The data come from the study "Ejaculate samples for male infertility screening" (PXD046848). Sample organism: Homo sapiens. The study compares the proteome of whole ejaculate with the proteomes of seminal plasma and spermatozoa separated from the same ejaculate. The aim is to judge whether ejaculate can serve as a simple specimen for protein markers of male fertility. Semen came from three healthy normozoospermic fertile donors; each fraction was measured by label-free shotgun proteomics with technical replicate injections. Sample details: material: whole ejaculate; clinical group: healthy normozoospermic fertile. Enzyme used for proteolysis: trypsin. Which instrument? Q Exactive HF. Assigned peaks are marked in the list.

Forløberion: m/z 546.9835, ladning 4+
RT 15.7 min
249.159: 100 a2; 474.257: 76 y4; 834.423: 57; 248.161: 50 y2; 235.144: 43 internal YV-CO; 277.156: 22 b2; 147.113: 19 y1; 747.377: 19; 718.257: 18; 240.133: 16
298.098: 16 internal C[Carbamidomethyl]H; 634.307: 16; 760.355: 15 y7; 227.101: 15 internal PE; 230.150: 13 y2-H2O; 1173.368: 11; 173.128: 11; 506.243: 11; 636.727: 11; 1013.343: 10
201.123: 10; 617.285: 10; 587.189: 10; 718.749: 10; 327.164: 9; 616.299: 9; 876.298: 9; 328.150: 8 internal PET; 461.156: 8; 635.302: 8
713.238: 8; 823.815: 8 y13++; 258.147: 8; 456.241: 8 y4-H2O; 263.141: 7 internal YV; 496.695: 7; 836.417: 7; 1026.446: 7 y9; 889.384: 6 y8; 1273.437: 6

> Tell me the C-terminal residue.
Lysine, symbol K.

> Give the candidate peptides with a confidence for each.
{"YLYVC[Carbamidomethyl]HYC[Carbamidomethyl]HEGNDPETK": "99%"}
Likely also present: GSISIQTEEK, charge 2, m/z 546.28; its peaks: 258.15 [b3]; 506.24 [y4]; 634.31 [y5]; 834.42 [y7]